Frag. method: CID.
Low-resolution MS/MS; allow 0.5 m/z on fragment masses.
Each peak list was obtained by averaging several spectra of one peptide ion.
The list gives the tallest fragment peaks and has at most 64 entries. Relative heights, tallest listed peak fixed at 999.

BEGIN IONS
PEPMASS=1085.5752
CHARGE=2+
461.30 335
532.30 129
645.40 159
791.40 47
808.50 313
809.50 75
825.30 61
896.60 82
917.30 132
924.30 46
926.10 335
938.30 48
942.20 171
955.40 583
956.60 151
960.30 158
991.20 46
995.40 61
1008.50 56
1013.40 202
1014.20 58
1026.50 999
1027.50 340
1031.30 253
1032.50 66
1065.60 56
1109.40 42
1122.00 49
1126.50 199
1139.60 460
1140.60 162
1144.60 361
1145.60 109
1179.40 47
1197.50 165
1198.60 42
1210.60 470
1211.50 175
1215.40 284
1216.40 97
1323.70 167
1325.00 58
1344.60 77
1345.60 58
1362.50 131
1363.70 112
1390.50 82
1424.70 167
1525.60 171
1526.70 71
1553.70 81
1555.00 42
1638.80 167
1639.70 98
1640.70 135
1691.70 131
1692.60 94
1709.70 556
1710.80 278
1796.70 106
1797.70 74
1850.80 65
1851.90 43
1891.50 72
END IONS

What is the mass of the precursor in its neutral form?
Neutral mass: 2169.136 Da; formula: (m/z − 1.00728) × 2.

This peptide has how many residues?
20 residues in total.

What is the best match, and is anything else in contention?
DGFPLSETLAIAFYLASLNK
Probability: 99%

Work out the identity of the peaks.
461.30 [y4], 532.30 [y5], 645.40 [y6], 791.40 [y7-NH3], 808.50 [y7], 809.50 [y7 13C], 926.10 [y17++], 938.30 [y8-NH3], 942.20 [b9-H2O], 955.40 [y8], 956.60 [y8 13C], 960.30 [b9], 1008.50 [y9-H2O], 1013.40 [b10-H2O], 1026.50 [y9], 1027.50 [y9 13C], 1031.30 [b10], 1032.50 [b10 13C], 1126.50 [b11-H2O], 1139.60 [y10], 1140.60 [y10 13C], 1144.60 [b11], 1145.60 [b11 13C], 1197.50 [b12-H2O], 1198.60 [b12-H2O 13C], 1210.60 [y11], 1211.50 [y11 13C], 1215.40 [b12], 1216.40 [b12 13C], 1323.70 [y12], 1344.60 [b13-H2O], 1345.60 [b13-H2O 13C], 1362.50 [b13], 1363.70 [b13 13C], 1424.70 [y13], 1525.60 [b14], 1526.70 [b14 13C], 1553.70 [y14], 1638.80 [b15], 1639.70 [b15 13C], 1640.70 [y15], 1691.70 [b16-H2O], 1692.60 [b16-H2O 13C], 1709.70 [b16], 1710.80 [b16 13C], 1796.70 [b17], 1797.70 [b17 13C], 1850.80 [y17], 1851.90 [y17 13C]

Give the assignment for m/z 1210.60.
What appears at m/z 1210.60 is y11, namely the last 11 residues (AIAFYLASLNK), charge 1+.

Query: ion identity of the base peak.
The peak at m/z 1026.50 is the ion y9, which here means the last 9 residues (AFYLASLNK), charge 1+.

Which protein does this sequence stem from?
Elongation factor 1-gamma (tef3, P40921), residues 59 to 78.

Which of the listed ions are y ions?
y4, y5, y6, y7, y8, y9, y10, y11, y12, y13, y14, y15 and y17.